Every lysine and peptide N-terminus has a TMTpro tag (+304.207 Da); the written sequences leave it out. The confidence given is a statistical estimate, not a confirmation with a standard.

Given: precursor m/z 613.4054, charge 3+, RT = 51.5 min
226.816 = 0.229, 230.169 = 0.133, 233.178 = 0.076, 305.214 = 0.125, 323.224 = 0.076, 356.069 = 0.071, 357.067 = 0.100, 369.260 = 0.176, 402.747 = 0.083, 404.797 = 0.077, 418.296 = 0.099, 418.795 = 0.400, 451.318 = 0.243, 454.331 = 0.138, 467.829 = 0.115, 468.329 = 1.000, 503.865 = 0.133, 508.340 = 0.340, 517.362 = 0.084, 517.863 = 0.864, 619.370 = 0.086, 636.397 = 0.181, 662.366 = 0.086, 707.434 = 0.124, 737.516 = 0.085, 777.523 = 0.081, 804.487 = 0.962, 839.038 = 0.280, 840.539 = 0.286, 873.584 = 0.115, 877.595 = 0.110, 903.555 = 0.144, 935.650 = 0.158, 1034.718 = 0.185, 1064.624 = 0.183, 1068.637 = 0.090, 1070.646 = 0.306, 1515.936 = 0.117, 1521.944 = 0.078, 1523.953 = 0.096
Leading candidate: KVVVPAQGK - 99%
Calculated monoisotopic mass: 1837.1971 Da
Explained intensity: 62%
Backbone bonds with an ion: 8 of 8
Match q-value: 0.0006
Neutral mass: 1837.194 Da
Specificity: one end was not made by the enzyme
Order not fixed by the main ion series: none
Ion assignments:
mz,ion
305.214,tag ion
369.260,b1++
402.747,y5++
418.795,b2++
451.318,y1+
468.329,b3++
508.340,y2+
517.863,b4++
619.370,y3-NH3+
636.397,y3+
707.434,y4+
737.516,b1+
804.487,y5+
903.555,y6+
935.650,b3+
1034.718,b4+

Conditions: Proteins were subjected to digestion with trypsin. Instrument of acquisition: Orbitrap Fusion Lumos.